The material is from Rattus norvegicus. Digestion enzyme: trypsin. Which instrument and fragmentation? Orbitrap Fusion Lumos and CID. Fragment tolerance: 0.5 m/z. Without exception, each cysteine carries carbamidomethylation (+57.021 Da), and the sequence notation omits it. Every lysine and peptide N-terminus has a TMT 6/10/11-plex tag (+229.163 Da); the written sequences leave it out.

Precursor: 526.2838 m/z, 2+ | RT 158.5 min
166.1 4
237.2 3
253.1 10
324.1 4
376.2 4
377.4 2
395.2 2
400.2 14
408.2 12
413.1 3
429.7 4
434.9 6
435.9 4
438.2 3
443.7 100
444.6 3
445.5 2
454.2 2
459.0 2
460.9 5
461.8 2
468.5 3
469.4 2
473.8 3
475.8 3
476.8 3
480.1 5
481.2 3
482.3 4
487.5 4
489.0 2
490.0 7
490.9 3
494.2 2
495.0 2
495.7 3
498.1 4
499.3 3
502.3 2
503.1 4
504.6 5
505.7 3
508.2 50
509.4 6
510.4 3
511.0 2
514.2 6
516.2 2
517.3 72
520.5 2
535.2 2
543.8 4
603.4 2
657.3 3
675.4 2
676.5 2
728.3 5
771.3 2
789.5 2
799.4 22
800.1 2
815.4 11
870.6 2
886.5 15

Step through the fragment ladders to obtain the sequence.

Neutral precursor mass: 1050.553 Da, from m/z 526.2838 at charge 2+.

Stepping through the y ions from the C-terminus, beginning from water plus a proton (19.018):
y1 166.1: +147.1 = F
y2 253.1: +87.0 = S
y3 324.1: +71.0 = A
y4 395.2: +71.1 = A
y5 508.2: +113.0 = L/I
How far from the last y ion to MH+? 543.4 = a gap consistent with Q + W, after taking off the terminal +229.16

b series, read from the N-terminus, starting from a proton (1.007):
b 657.3: +656.3 = a stretch that the mass alone does not identify
b 728.3: +71.0 = A
b 799.4: +71.1 = A
b 886.5: +87.1 = S
(MH+ - H2O) less the final b ion: 147.0 = F

Together the steps give [gap 543.4]LAASF, with each open stretch written as its mass. Mass does not tell L from I, so L stands for either.

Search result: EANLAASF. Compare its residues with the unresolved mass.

(+229.16)-EAN weighs 543.286, for the gap of 543.4.
Total: 1050.555 Da calculated, 1050.553 Da from the precursor.

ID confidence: 98%
Annotation:
* 166.1 = y1
* 253.1 = y2
* 324.1 = y3
* 395.2 = y4
* 508.2 = y5
* 517.3 = prec-H2O++
* 657.3 = b4
* 728.3 = b5
* 799.4 = b6
* 886.5 = b7